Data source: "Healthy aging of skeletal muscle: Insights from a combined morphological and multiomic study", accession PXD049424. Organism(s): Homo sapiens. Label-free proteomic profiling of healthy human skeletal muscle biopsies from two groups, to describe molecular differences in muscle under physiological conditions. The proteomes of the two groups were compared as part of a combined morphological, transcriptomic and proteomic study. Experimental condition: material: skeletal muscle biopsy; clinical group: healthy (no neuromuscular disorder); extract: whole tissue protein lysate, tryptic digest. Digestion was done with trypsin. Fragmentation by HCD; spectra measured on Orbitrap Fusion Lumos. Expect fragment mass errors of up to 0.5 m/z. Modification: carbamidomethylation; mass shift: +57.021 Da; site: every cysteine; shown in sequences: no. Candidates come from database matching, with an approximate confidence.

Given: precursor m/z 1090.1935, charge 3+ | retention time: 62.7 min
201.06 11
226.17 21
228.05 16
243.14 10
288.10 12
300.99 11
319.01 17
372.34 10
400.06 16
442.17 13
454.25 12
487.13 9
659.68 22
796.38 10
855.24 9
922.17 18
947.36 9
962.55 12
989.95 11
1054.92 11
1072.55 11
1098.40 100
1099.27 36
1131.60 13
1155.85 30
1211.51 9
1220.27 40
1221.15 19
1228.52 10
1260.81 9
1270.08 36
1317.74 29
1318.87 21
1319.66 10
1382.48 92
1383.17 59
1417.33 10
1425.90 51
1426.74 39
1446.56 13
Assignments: y2 +IR (288.10), y10 (1131.60), y12 +GE (1317.74), y18²⁺ (989.95), y19²⁺ +E (1054.92), y20²⁺ +S (1098.40), y21²⁺ +D (1155.85), y22²⁺ +E (1220.27), y23²⁺ +V (1270.08), y25²⁺ +PQ (1382.48), y25³⁺ (922.17), y26²⁺ +S (1425.90), b3 +GCT (319.01), b3-H2O (300.99), b4-H2O (400.06), b5-H2O (487.13), y22-NH3²⁺ or y22-H2O²⁺ (1211.51), y11 or y23-H2O²⁺ (1260.81), y12 iso1 (1318.87)
Ranking:
1. GCTVSPQVEDSEGTIQFDGEGYALVSRPIR picked at isotope +1 (confidence 90%)
Mods: only the fixed ones
Intensity explained: 60%
Bond coverage: 12 of 29
From protein: Laminin subunit alpha-2 (LAMA2, P24043)
Location: 2327-2356
Stretches of unproven order: G1-T3, P6-Q7, G13-D18, G19-E20, G21-P28, I29-R30